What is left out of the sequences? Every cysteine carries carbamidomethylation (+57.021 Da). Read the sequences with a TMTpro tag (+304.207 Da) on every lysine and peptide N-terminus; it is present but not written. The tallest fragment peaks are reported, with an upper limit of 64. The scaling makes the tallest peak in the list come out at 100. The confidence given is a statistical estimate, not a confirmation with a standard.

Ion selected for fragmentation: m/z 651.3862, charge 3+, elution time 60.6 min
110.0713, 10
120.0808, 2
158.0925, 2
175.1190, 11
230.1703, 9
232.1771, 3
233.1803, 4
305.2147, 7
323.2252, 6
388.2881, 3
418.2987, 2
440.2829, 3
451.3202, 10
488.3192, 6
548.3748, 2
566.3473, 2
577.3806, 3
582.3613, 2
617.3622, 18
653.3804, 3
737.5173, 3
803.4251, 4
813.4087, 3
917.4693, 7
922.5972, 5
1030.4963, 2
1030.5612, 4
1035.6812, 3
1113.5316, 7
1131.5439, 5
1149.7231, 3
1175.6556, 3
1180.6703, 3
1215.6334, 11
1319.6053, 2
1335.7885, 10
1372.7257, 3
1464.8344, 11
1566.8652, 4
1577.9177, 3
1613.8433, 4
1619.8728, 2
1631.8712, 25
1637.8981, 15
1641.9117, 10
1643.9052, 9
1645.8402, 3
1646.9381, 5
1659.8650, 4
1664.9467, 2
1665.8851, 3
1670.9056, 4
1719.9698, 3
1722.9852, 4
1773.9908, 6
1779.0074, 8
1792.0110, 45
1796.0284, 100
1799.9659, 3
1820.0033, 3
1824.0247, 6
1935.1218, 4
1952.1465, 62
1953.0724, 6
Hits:
1. KGQLNADEISLR, firm
Modifications: only the fixed ones
Molecular formula: C72[13C]14H148N20[15N]4O26
Theoretical neutral mass: 1951.1348 Da
Precursor mass error: +1.0 ppm
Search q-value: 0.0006
Precursor neutral mass: 1951.137 Da
Order taken from the database: G2-Q3, A6-D7
What each peak is: 175.1190 [y1], 488.3192 [y4], 617.3622 [y5], 803.4251 [y7], 917.4693 [y8], 1030.5612 [y9], 1215.6334 [y11], 737.5173 [b1], 922.5972 [b3], 1035.6812 [b4], 1149.7231 [b5], 1335.7885 [b7], 1464.8344 [b8], 1577.9177 [b9], 1664.9467 [b10], 158.0925 [y1-17], 1646.9381 [b10-18], 1952.1465 [prec], 305.2147 [cleaved tag]

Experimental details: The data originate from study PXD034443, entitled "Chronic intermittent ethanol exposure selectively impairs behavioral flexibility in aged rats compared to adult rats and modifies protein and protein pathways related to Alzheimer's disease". The sample derives from Rattus norvegicus. The enzyme used for digestion was trypsin. Instrument of acquisition: Q Exactive HF.